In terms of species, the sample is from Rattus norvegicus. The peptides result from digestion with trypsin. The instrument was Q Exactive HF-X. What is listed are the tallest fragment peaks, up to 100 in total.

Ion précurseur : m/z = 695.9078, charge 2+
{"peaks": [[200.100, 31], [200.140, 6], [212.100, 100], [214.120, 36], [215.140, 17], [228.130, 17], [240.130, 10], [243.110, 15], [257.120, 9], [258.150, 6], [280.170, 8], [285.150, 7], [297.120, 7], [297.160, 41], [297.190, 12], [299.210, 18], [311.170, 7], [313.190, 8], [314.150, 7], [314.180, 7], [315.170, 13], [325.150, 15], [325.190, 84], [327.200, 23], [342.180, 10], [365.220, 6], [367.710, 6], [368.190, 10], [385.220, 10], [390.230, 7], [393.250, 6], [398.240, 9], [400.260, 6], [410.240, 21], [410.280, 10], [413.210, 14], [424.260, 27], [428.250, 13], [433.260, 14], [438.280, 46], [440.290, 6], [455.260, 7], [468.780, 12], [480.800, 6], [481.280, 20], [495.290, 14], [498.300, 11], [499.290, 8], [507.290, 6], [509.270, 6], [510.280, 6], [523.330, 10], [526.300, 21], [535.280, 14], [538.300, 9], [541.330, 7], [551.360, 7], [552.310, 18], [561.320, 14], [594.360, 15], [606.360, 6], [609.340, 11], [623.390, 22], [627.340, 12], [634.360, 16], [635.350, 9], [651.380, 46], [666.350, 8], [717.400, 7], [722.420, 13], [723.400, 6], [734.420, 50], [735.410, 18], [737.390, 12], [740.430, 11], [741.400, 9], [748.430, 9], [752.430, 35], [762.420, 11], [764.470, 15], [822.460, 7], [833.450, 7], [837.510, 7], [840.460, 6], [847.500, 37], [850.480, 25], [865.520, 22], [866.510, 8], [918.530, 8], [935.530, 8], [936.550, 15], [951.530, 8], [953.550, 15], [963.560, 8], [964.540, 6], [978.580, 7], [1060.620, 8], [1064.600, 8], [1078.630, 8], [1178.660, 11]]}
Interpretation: LLSHSLLVTLASH
Reliability: 0.25
Lower-ranked matches: something unlisted, 0.75
Observed mass: 1389.801 Da
Peaks accounted for: 243.110 [y(2)] | 314.150 [y(3)] | 314.180 [y(6)^2+] | 433.260 [b(4)-H2O] | 538.300 [b(5)] | 609.340 [y(6)-H2O] | 623.390 [a(6)] | 627.340 [y(6)] | 651.380 [b(6)] | 722.420 [y(7)-H2O] | 740.430 [y(7)] | 764.470 [b(7)]